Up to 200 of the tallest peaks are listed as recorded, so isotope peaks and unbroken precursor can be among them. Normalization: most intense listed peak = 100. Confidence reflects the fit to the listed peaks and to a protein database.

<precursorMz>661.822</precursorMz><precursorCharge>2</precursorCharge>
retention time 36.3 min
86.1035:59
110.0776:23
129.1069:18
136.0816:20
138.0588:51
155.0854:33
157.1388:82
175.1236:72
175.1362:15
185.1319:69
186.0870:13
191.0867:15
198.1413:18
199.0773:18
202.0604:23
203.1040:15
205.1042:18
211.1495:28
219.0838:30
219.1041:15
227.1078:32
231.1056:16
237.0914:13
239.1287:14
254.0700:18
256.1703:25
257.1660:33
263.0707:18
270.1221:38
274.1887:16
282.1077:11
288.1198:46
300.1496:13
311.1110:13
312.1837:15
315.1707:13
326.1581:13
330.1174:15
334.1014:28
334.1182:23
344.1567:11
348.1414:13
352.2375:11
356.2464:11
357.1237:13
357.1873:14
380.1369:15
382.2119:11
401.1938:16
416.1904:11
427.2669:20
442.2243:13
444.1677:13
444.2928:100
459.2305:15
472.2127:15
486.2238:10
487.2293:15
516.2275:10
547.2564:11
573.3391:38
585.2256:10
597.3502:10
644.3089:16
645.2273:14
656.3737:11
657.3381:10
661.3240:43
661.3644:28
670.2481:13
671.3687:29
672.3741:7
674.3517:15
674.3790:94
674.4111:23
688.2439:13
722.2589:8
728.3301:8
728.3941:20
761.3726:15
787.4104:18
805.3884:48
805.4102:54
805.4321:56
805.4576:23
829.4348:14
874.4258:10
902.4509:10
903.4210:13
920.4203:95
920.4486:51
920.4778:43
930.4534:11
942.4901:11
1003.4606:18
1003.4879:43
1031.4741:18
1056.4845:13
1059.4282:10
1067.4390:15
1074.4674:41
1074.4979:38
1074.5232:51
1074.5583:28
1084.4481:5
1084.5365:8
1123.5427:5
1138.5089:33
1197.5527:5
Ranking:
* AIAM[Oxidation]DMTEGLVR (99%)
Mods: oxidation on M4
Share of listed intensity explained: 35%
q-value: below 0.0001
Source protein: ATP synthase subunit beta (atpD, P55988)
Residues: 59-70
Taxon: Helicobacter pylori
Residues the ladder does not order: A1-I2, G9-L10
Annotated peaks:
y4: 444.2928
y6: 674.3790
a2: 157.1388
y1: 175.1236
b2: 185.1319
y7: 805.4321
y8: 920.4486
y10-CH4SO: 1074.5232
int TEG: 288.1198
y9-CH4SO: 1003.4879
y5: 573.3391
y2-NH3: 257.1660
y10: 1138.5089
b3: 256.1703
y4-NH3: 427.2669
y7-H2O: 787.4104
b10-H2O: 1031.4741
y2: 274.1887
y8-NH3: 903.4210
y6-H2O: 656.3737
y8-H2O: 902.4509
y6-NH3: 657.3381
b11-CH4SO: 1084.5365

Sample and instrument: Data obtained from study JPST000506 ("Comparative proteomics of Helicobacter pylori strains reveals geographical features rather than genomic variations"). Experimental condition: organism: Helicobacter pylori. Peptides were generated by digestion with trypsin.